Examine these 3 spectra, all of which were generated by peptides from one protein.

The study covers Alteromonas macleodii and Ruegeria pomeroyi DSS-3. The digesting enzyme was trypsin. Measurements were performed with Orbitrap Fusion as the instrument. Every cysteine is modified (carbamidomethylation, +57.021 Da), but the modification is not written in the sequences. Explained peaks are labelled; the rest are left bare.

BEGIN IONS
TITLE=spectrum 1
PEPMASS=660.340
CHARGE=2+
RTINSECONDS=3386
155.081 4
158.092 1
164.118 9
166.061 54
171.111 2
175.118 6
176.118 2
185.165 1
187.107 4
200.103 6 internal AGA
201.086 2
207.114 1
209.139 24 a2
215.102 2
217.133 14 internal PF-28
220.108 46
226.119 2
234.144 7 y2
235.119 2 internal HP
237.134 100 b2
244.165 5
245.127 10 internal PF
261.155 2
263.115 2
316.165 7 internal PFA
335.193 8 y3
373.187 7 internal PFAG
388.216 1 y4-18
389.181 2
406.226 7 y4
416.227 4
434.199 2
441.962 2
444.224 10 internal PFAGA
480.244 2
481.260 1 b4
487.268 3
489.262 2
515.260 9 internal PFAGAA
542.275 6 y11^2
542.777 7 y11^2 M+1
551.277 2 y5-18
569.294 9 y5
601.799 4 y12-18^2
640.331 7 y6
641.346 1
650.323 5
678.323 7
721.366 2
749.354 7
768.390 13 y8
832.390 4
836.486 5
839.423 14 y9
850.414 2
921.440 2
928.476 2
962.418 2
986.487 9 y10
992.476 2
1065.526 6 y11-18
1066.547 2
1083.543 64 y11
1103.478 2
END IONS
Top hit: VHPFAGAAYATSK (0.99)

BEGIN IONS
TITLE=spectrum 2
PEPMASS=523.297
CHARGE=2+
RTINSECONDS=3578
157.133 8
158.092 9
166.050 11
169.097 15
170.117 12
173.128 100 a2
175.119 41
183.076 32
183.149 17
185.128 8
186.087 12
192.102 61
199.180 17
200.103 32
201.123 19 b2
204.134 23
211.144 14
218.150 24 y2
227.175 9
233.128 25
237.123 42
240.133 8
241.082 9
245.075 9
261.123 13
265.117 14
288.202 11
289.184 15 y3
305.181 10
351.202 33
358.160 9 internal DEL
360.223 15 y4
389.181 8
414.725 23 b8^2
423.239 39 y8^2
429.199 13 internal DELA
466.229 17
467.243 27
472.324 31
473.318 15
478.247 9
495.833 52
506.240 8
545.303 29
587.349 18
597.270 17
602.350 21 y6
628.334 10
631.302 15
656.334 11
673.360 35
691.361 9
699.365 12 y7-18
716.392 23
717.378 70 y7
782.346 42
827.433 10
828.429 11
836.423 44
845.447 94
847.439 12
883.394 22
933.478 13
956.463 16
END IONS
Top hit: SLKDELAAAK (0.99)
Likely also present: YTGQMDFGK (2+, m/z 523.73): 204.134 is y2 | 265.117 is b2 | 351.202 is y3 | 466.229 is y4 | 597.270 is y5 | 782.346 is y7 | 883.394 is y8

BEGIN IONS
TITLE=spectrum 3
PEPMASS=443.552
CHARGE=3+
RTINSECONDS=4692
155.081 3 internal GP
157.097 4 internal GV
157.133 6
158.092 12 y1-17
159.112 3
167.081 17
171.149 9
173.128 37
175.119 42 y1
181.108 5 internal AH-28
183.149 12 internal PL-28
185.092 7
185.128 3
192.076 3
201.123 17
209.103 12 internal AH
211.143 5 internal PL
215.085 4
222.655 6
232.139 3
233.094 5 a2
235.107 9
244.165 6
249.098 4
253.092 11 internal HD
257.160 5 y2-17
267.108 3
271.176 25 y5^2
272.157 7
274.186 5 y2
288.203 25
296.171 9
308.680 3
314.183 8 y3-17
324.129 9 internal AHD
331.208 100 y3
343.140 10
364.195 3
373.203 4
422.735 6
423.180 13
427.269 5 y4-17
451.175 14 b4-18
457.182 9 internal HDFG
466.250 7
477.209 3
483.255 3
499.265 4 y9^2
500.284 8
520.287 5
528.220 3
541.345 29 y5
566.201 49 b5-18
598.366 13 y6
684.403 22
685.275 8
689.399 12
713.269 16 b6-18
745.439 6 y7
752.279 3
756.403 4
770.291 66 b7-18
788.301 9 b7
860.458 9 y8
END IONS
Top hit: EMAHDFGPLGVR (0.99)

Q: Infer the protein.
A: Oxidoreductase, short chain dehydrogenase/reductase family (SPO0527, Q5LW16, Ruegeria pomeroyi).

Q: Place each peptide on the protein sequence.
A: SLKDELAAAK (136-145), VHPFAGAAYATSK (159-171), EMAHDFGPLGVR (180-191).

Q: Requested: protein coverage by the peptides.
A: 35/255 residues (14%).